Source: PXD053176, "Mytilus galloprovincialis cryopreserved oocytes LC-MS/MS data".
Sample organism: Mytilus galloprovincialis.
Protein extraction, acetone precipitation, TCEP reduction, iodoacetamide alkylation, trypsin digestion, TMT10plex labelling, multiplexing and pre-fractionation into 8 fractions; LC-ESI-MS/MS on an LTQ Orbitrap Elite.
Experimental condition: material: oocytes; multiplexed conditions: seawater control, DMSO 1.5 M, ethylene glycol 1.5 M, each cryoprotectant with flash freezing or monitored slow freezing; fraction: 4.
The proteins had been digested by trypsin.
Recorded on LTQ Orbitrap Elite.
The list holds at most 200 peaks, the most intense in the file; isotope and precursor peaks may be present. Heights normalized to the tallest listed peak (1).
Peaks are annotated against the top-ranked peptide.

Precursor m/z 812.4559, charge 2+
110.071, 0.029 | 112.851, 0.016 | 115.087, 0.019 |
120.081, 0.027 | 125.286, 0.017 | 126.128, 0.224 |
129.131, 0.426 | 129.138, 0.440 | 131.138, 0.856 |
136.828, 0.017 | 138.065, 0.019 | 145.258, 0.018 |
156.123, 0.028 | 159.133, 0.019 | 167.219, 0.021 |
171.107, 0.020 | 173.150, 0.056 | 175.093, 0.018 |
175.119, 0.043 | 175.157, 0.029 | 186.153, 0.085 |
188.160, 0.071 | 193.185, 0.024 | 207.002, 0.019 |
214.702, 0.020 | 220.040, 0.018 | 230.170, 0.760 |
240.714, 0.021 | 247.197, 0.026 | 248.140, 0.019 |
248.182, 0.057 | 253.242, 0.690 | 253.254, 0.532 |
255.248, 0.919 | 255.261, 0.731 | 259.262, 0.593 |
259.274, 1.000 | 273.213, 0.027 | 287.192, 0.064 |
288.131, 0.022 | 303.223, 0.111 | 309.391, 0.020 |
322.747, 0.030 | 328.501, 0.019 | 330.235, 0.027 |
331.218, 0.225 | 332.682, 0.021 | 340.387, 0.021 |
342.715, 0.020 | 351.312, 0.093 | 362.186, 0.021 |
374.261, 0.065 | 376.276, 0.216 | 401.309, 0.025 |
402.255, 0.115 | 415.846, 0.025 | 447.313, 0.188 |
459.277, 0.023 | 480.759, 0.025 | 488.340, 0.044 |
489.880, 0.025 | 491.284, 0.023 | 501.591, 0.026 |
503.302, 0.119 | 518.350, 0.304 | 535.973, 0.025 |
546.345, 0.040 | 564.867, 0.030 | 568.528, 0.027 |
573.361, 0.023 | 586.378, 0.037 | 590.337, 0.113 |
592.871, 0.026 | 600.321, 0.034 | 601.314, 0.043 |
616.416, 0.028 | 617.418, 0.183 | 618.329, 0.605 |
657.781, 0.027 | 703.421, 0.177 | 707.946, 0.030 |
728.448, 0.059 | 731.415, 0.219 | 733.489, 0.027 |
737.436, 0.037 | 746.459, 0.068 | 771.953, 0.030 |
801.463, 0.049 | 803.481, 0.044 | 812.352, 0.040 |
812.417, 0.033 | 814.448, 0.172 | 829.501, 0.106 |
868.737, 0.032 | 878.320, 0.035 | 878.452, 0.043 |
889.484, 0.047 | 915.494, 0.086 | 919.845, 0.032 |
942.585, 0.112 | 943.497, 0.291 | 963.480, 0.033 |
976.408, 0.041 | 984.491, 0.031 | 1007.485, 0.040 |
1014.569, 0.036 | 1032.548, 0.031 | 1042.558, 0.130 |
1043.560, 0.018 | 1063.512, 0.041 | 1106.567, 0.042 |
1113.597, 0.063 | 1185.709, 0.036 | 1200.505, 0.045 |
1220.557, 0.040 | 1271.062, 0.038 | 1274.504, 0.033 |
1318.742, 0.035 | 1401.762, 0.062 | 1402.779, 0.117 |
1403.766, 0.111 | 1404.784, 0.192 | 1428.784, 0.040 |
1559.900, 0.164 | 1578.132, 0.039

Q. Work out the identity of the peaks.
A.
131.138: tag reporter
230.170: intact tag
618.329: b4
129.138: tag reporter
129.131: tag reporter
518.350: y3
943.497: b7-CH4SO
331.218: b1
126.128: tag reporter
731.415: b5
376.276: y1
447.313: y2
617.418: y4
703.421: a5
814.448: b6-CH4SO
1042.558: b8-CH4SO
503.302: b3
402.255: b2
590.337: a4
942.585: y7-CH4SO
303.223: a1
829.501: y6-CH4SO
746.459: y5
374.261: a2
1113.597: b9-CH4SO
728.448: y5-H2O
878.452: b6
1106.567: b8
1007.485: b7
600.321: b4-H2O
1043.560: b8-CH4SO isotope

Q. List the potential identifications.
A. (tmt)-TATDLM(ox)EVAAK(tmt), probability 0.99

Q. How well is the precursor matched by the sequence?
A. Taking 812.4550 as the calculated m/z, the error equals +1.1 ppm.